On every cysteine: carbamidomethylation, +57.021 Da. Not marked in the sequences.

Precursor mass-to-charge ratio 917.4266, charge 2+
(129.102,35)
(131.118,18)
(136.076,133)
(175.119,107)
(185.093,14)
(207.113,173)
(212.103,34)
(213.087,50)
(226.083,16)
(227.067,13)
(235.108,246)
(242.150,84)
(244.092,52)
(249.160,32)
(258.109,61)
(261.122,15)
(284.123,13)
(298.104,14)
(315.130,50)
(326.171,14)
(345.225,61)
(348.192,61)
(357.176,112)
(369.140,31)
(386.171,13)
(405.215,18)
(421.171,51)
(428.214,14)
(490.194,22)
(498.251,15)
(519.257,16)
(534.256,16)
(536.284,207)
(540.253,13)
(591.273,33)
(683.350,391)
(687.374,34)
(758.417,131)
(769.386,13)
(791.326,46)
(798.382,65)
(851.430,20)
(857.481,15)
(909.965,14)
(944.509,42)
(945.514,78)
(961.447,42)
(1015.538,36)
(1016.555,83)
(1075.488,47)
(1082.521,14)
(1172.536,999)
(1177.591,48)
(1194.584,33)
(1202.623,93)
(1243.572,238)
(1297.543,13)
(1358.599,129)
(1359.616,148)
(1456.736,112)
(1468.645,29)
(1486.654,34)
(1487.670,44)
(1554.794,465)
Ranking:
#1 AYLQDAPNYDFPTYR 0.99
Modifications: none
Chemical formula: C85H116N20O26
Intensity explained: 64%
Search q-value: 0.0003
Source protein: Uncharacterized protein (NEMVEDRAFT_v1g244077, A7SB57)
Position in protein: 41-55
Taxon: Nematostella vectensis
Residues whose order the peaks leave open: A1-Y2, P12-Y14
Matched peaks:
175.119 y1 +R
536.284 y4 +PTY
683.350 y5 +F
798.382 y6 +D
961.447 y7 +Y
1075.488 y8 +N
1172.536 y9 +P
1243.572 y10 +A
1358.599 y11 +D
1486.654 y12 +Q
235.108 b2 +AY
348.192 b3 +L
591.273 b5 +QD
519.257 y4-17
1468.645 y12-18
207.113 a2
212.103 PN internal
242.150 LQ internal
244.092 QD internal
284.123 DAP internal
315.130 QDA internal
357.176 LQD internal
405.215 YLQ internal
428.214 LQDA internal
490.194 PNYD internal
136.076 immonium Y
1487.670 y12 isotope

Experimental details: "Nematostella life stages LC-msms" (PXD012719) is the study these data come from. Sample species: Nematostella vectensis. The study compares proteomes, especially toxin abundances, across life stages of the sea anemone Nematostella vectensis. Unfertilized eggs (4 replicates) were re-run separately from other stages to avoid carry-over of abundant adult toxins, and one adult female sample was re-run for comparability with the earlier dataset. The proteins had been digested by trypsin. The experiment used Q Exactive as its mass spectrometer. The software merged each recognised isotope cluster into one peak at charge 1.